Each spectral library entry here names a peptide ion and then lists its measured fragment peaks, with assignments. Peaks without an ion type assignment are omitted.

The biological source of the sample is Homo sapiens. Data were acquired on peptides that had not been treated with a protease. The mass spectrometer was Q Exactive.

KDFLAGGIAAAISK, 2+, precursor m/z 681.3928
120.080 37 imm(F)
129.102 74 y(1)-H2O+
226.119 32 b(2)-H2O+
234.146 49 y(2)+
244.130 22 b(2)+
391.198 29 b(3)+
787.466 82 y(9)+
858.507 100 y(10)+
971.597 39 y(11)+
1015.554 54 b(11)+
1233.689 61 y(13)+
Confidence: 99%